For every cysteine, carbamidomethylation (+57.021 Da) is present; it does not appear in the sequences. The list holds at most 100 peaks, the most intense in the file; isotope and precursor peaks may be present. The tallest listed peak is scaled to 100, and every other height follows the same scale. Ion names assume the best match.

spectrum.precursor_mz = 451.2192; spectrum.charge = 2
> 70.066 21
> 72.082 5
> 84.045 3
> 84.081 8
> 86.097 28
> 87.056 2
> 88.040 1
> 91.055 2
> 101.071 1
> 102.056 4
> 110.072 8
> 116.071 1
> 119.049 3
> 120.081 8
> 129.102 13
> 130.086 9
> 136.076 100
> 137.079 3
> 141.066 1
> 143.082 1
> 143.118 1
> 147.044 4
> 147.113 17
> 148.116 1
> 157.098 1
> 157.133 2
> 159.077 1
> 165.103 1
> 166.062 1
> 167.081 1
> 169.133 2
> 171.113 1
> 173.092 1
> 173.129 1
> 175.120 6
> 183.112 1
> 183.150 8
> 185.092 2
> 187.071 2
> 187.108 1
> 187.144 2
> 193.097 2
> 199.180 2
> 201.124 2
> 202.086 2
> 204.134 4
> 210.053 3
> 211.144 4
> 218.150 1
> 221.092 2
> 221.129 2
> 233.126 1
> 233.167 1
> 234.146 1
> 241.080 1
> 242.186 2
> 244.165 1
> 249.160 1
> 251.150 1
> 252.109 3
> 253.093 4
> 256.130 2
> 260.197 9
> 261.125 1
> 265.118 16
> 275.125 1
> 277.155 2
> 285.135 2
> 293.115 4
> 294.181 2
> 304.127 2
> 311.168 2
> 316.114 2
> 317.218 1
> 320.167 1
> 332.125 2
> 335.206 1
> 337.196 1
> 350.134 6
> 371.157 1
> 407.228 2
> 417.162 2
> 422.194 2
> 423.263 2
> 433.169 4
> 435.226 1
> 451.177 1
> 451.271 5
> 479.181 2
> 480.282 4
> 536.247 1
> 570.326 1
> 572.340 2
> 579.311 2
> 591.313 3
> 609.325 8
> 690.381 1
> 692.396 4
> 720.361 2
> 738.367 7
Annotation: 147.113: y1 +K; 260.197: y2 +L; 423.263: y3 +Y; 480.282: y4 +G; 609.325: y5 +E; 738.367: y6 +E; 293.115: b2 +YE; 479.181: b4 +EG; 129.102: y1-H2O; 130.086: y1-NH3; 242.186: y2-H2O; 591.313: y5-H2O; 720.361: y6-H2O; 265.118: a2; 159.077: internal EG-CO; 187.071: internal EG; 193.097: internal GY-CO; 221.092: internal GY; 249.160: internal YL-CO; 277.155: internal YL; 316.114: internal EEG; 332.125: internal EGY-H2O; 350.134: internal EGY; 84.045: imm(E-H2O); 84.081: imm(K-NH3); 86.097: imm(L/I); 102.056: imm(E); 136.076: imm(Y); 137.079: imm(Y) 13C; 148.116: y1 13C
Top hit: YEEGYLK - 99%
Elemental formula: C42H60N8O14
Precursor mass error: +1.1 ppm
Share of listed intensity explained: 61%
Bonds covered: 6 of 6
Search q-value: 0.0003
Protein match: Prolyl carboxy peptidase like protein 5 (pcp-5, P34676)
Location: 41-47
Taxon: Caenorhabditis elegans
Measured neutral mass: 900.424 Da
Order taken from the database: none

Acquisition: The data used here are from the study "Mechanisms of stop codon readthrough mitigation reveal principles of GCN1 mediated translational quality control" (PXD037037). Organisms in this study: Caenorhabditis elegans and Homo sapiens. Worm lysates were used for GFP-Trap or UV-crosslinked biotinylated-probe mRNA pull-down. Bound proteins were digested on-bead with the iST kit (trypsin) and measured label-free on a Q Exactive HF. Protein cleavage by trypsin. MS2 spectra: HCD, acquired on Q Exactive HF.